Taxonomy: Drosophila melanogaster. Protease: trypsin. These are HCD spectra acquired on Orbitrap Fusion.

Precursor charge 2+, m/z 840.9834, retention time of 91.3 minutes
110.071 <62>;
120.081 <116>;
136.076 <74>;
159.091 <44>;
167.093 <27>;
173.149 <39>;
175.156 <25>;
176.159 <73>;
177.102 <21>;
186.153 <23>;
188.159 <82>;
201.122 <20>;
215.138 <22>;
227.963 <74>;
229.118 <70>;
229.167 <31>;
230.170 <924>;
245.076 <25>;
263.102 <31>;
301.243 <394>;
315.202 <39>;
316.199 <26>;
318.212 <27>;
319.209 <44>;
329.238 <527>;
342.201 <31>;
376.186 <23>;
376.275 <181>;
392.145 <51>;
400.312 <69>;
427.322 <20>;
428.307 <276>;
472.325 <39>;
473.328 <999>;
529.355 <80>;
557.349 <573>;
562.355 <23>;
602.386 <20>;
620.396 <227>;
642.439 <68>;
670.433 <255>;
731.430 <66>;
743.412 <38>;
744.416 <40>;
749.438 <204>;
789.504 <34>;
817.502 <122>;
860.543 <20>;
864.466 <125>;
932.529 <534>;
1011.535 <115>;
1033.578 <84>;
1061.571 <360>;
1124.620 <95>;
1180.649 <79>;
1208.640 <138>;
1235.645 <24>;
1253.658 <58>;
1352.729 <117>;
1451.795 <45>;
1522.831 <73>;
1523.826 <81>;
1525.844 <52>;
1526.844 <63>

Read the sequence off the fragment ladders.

The precursor ion at m/z 840.9834 carries charge 2+, so its neutral mass is 1679.952 Da.

Stepping through the y ions from the C-terminus, beginning from water plus a proton (19.018):
y1 376.275: +357.257 = K(+229.16)
y2 473.328: +97.053 = P
y3 620.396: +147.068 = F
y4 749.438: +129.042 = E
y5 864.466: +115.028 = D
y6 1011.535: +147.069 = F
y7 1124.620: +113.085 = L/I
y8 1253.658: +129.038 = E
y9 1352.729: +99.071 = V
Taking the last y ion from MH+ leaves 328.23 = V with the terminal +229.16

Start at 1.007 (a proton) and follow the b series from the N-terminus:
b1 329.238: +328.231 = V with the terminal +229.16
b2 428.307: +99.069 = V
b3 557.349: +129.042 = E
b4 670.433: +113.084 = L/I
b5 817.502: +147.069 = F
b6 932.529: +115.027 = D
b7 1061.571: +129.042 = E
b8 1208.640: +147.069 = F
Beyond the last b ion, up to the whole peptide (MH+, less water): 454.31 = possibly K(+229.16) + P

We match the spectrum to [+229.1629]-VVELFDEFPK[+229.1629], calculated mass 1679.954 Da. The masses do not tell L from I, so that choice is not read from the ladders.

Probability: 0.99
Peak assignments: F immonium = 120.081, VE-CO internal = 201.122, VE internal = 229.118, cleaved tag = 230.170, DE internal = 245.076, FD internal = 263.102, a1 = 301.243, b1 = 329.238, VEL internal = 342.201, LFD internal = 376.186, y1 = 376.275, FDE internal = 392.145, a2 = 400.312, b2 = 428.307, y2 = 473.328, a3 = 529.355, b3 = 557.349, y3-H2O = 602.386, y3 = 620.396, a4 = 642.439, b4 = 670.433, y4-H2O = 731.430, y4 = 749.438, a5 = 789.504, b5 = 817.502, y5 = 864.466, b6 = 932.529, y6 = 1011.535, a7 = 1033.578, b7 = 1061.571, y7 = 1124.620, a8 = 1180.649, b8 = 1208.640, y8-H2O = 1235.645, y8 = 1253.658, y9 = 1352.729